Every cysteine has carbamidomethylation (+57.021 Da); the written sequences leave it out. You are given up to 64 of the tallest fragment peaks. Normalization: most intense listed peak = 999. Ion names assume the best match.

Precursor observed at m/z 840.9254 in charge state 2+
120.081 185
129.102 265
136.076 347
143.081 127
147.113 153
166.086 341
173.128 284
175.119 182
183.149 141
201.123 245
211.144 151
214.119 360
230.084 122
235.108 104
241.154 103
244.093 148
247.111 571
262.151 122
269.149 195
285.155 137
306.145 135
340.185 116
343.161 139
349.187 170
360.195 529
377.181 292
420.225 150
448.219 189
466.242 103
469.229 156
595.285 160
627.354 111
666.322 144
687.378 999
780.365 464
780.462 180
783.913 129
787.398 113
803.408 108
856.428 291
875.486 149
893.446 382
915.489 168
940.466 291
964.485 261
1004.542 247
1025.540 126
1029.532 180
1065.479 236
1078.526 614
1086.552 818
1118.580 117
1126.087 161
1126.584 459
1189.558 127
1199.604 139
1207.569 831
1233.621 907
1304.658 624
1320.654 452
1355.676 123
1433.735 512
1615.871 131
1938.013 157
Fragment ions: 175.119 = y1 +R, 262.151 = y2 +S, 687.378 = y6, 915.489 = y8 +ID, 1029.532 = y9 +N, 1086.552 = y10 +G, 1233.621 = y11 +F, 1304.658 = y12 +A, 143.081 = b2 +AA, 214.119 = b3 +A, 377.181 = b4 +Y, 448.219 = b5 +A, 595.285 = b6 +F, 349.187 = a4, 420.225 = a5, 285.155 = int. GNI, 306.145 = int. AAY, 343.161 = int. NID, 120.081 = imm(F), 136.076 = imm(Y)
Peptide matches: {"AAAYAFGNIDPTNISR": "probable"}
Modifications: none
Bonds covered: 10 of 15
Measured neutral mass: 1679.836 Da
Residues the ladder does not order: I9-D10, P11-I14
Another precursor seems to contribute: VM[Oxidation]LLENAINAEYQR/2 at m/z 840.42, with 247.111 = b2, 360.195 = b3, 466.242 = y3, 666.322 = y5, 780.365 = y6, 787.398 = b7, 893.446 = y7, 964.485 = y8, 1078.526 = y9, 1207.569 = y10, 1320.654 = y11, 1433.735 = y12

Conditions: Material from Nicotiana benthamiana was analysed. Digestion was done with trypsin. Fragments with a clear isotope pattern were recalculated as singly charged ions.